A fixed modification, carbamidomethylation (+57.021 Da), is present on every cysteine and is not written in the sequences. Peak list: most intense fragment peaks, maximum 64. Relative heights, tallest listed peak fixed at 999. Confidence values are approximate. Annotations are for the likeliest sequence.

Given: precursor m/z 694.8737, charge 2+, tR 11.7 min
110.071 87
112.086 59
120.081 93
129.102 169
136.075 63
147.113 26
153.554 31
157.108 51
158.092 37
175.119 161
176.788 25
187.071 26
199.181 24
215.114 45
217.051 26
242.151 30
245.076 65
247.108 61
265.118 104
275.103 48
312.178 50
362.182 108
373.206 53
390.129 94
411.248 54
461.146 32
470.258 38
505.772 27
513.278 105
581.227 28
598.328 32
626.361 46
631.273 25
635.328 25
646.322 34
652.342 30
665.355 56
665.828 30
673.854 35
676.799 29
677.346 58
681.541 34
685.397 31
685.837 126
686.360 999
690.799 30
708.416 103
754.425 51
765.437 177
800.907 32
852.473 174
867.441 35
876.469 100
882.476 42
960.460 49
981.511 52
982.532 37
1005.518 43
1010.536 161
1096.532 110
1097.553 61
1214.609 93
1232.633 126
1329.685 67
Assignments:
R-17 immonium 112.09
F immonium 120.08
y1-18 157.11
y1-17 158.09
y1 175.12
y2-17 215.11
int. LQ 242.15
y3-17 362.18
b8^2+ 470.26
b9^2+ 505.77
b4 513.28
b5 626.36
y6 635.33
prec-17^2+ 686.36
b6 754.43
y8 876.47
b7 882.48
y9 1005.52
b9 1010.54
b11 1214.61
y11 1232.63
ID: RVQELQQGAFGR
Est. probability: 0.99
PTMs: none
Calculated mass: 1387.7320 Da
Mass error: +0.6 ppm
Share of listed intensity explained: 49%
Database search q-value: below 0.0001
From protein: ATP-dependent RNA helicase DDX54 (DDX54, Q8TDD1)
Residues: 857-868

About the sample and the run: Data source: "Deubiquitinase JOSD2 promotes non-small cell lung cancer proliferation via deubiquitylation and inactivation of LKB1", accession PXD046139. Derived from Homo sapiens. The study asks how the deubiquitinase JOSD2 promotes non-small cell lung cancer growth, and it identifies LKB1 as a substrate whose kinase activity JOSD2 suppresses. The digestion used trypsin. MS2 spectra: HCD, acquired on Q Exactive Plus.